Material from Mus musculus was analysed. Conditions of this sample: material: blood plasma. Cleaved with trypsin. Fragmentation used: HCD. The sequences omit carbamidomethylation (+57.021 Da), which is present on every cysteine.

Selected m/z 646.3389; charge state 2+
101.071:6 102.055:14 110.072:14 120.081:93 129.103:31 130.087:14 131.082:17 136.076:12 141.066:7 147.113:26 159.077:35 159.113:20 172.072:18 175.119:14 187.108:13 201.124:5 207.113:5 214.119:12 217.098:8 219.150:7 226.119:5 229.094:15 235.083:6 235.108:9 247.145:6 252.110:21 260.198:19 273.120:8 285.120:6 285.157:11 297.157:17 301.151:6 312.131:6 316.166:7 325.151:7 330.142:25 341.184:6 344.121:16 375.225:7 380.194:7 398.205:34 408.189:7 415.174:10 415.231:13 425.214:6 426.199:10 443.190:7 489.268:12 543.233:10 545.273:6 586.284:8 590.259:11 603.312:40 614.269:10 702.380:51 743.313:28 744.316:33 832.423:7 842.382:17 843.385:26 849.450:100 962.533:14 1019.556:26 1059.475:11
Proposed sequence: TGNGLFVNNDLK (99%)
Mods: none
Precursor error: +5.0 ppm
Share of listed intensity explained: 61%
Neutral mass: 1290.663 Da
Specificity: one end was not made by the enzyme
Annotation:
147.11 → y1 +K
260.20 → y2 +L
375.23 → y3 +D
489.27 → y4 +N
603.31 → y5 +N
702.38 → y6 +V
849.45 → y7 +F
962.53 → y8 +L
1019.56 → y9 +G
159.08 → b2 +TG
273.12 → b3 +N
330.14 → b4 +G
129.10 → y1-H2O
130.09 → y1-NH3
586.28 → y5-NH3
832.42 → y7-NH3
141.07 → b2-H2O
312.13 → b4-H2O
425.21 → b5-H2O
426.20 → b5-NH3
131.08 → a2
172.07 → int. GN
214.12 → int. VN
219.15 → int. FV-CO
229.09 → int. NN
247.15 → int. FV
285.16 → int. NGL
344.12 → int. NND
443.19 → int. VNND
120.08 → imm F